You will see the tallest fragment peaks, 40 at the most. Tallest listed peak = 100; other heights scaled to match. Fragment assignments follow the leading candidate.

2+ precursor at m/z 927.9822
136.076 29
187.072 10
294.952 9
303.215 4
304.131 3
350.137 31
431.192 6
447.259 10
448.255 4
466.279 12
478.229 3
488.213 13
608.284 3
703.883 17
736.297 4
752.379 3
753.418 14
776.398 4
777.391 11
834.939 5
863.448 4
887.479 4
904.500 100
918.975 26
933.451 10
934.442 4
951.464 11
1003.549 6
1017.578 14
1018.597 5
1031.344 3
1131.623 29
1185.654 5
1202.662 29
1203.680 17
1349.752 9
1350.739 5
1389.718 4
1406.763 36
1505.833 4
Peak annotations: 303.215: y2 | 466.279: y3 | 904.500: y7 | 1017.578: y8 | 1131.623: y9 | 1202.662: y10 | 1349.752: y11 | 1406.763: y12 | 703.883: y12(2+) | 1505.833: y13 | 753.418: y13(2+) | 834.939: y14(2+) | 863.448: y15(2+) | 187.072: b2 | 350.137: b3 | 951.464: b9 | 887.479: y7-17 | 1185.654: y10-17 | 1389.718: y12-17 | 431.192: b4-18 | 488.213: b5-18 | 933.451: b9-18 | 934.442: b9-17 | 918.975: prec-18(2+) | 136.076: immonium Y
Peptide: EGYVGFANLPNQVYRK
Confidence in the match: 0.99
Precursor mass error: +4.0 ppm | Intensity explained: 83% | Backbone bonds with an ion: 11 of 15 | Protein match: Septin-7 (SEPTIN7, Q16181) | Position in protein: 28-43 | Species: Homo sapiens | Residues whose order the peaks leave open: P10-V13, R15-K16

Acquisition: Material from Homo sapiens was analysed. The fragments were produced by HCD.